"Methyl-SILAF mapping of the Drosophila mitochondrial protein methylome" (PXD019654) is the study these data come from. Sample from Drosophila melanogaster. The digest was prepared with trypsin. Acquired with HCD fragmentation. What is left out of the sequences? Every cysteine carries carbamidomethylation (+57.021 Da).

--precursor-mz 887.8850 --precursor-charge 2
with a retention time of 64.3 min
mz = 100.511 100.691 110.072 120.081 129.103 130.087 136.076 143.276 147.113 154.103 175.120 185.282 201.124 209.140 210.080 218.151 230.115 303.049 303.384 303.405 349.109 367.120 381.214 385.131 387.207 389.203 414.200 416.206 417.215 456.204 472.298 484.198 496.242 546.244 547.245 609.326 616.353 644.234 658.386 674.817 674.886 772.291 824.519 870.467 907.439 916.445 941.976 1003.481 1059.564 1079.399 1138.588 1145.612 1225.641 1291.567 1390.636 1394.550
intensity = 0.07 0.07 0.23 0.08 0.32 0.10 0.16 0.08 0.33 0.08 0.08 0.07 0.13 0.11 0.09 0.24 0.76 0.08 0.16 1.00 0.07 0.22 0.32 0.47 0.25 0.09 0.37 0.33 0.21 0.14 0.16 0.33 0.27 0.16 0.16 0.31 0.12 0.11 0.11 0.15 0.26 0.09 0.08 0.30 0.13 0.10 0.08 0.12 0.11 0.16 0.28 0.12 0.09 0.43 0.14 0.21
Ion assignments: 110.072 = imm. H, 129.103 = y1-H2O, 130.087 = y1-NH3, 136.076 = imm. Y, 147.113 = y1, 201.124 = y2-NH3, 218.151 = y2, 367.120 = b3-H2O, 381.214 = y3, 385.131 = b3, 456.204 = a4, 484.198 = b4, 496.242 = y4, 644.234 = b5, 772.291 = b6, 916.445 = y8, 1003.481 = y9, 1079.399 = b9, 1291.567 = y11, 1390.636 = y12, 1394.550 = b12
Candidate sequences:
1. CSHVCQSGYTVDYAK	firm, 99%
Modifications: only the fixed ones
Elemental formula: C74H111N21O26S2
Calculated monoisotopic mass: 1773.7451 Da
Precursor error: +5.9 ppm
Explained intensity: 41%
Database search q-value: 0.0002
Protein: Cathepsin B, isoform A (CtsB, Q9VY87)
Location: 213-227
Protein's organism: Drosophila melanogaster
Observed mass: 1773.755 Da
Residues the ladder does not order: C1-H3, G8-Y9, T10-V11